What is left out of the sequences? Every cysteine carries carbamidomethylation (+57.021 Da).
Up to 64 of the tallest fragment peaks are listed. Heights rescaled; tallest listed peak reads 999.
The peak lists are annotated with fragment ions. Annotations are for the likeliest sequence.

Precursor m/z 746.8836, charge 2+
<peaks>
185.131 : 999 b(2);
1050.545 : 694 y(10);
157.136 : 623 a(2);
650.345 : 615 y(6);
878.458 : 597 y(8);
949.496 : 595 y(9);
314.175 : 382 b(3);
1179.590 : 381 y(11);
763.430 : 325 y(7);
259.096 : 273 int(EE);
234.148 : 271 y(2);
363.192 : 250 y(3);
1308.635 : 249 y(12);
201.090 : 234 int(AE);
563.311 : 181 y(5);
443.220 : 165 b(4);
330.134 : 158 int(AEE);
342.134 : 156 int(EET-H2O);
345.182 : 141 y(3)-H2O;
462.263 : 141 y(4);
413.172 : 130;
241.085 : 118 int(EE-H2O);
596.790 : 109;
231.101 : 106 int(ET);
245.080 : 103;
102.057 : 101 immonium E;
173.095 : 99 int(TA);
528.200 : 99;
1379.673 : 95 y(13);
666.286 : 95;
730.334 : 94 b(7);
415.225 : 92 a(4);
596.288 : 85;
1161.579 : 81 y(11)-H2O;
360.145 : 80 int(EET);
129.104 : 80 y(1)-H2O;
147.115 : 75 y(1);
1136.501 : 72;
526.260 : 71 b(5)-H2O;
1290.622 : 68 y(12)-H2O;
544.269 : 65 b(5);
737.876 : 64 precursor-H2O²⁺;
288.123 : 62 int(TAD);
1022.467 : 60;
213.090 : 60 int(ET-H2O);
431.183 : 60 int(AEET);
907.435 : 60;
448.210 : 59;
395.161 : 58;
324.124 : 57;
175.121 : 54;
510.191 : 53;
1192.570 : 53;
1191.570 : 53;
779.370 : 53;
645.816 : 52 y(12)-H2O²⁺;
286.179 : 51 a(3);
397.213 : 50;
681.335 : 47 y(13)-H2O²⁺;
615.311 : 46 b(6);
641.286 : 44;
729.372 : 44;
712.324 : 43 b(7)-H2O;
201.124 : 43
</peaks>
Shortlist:
  LAEETADISTVESK (high)
Calculated mass: 1491.7304 Da | Mass error: +14.9 ppm | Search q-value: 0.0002 | From protein: Translation initiation factor IF-3 (infC, A0A2R7ZZZ8) | Neutral mass: 1491.753 Da | Stretches of unproven order: none

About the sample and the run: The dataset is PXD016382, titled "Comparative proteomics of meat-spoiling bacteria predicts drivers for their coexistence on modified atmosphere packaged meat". Experimental condition: material: bacterial cells; medium: meat simulation medium; time: exponential growth phase. Protease used: trypsin. Fragmentation was carried out by HCD, with Q Exactive HF-X as the instrument.